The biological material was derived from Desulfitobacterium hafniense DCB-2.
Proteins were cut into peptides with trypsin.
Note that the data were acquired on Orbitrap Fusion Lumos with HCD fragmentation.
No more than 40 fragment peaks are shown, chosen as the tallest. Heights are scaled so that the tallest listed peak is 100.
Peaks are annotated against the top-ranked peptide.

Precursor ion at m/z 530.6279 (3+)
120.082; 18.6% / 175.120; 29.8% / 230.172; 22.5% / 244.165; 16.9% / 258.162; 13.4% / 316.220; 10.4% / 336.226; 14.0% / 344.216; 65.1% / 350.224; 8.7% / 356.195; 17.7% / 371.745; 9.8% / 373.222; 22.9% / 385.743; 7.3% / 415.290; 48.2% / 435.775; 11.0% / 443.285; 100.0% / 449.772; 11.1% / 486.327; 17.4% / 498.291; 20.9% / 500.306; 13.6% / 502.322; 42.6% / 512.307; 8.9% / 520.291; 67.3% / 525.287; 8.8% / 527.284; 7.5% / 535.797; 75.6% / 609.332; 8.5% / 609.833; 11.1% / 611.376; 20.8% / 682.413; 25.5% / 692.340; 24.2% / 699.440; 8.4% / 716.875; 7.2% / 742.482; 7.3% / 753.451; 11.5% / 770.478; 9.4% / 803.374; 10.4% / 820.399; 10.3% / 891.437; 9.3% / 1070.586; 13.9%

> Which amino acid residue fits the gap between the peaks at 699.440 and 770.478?
Gap 71.038: alanine (A), residue mass 71.037.

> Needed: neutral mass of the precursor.
Result 1588.862 Da; calc: (m/z − 1.00728) × 3.

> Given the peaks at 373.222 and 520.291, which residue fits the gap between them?
Observed difference: 147.069. Matching residue: phenylalanine (F). Residue mass: 147.068.

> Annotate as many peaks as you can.
535.797 -> b8^2+; 520.291 -> y4; 175.120 -> y1; 682.413 -> b4-NH3; 692.340 -> y6; 373.222 -> y3; 230.172 -> intact tag; 498.291 -> b2-NH3; 611.376 -> b3-NH3; 120.082 -> immonium F; 356.195 -> y3-NH3; 1070.586 -> b8; 258.162 -> b2^2+; 753.451 -> b5-NH3; 449.772 -> b6^2+; 609.833 -> b9^2+ 13C; 803.374 -> y7-NH3; 820.399 -> y7; 770.478 -> b5; 891.437 -> y8; 350.224 -> b4^2+; 609.332 -> b9^2+; 699.440 -> b4; 527.284 -> b8-NH3^2+; 385.743 -> b5^2+; 742.482 -> a5

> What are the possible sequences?
(+229.16)-REIAAQGDFPTR
Probability: 0.99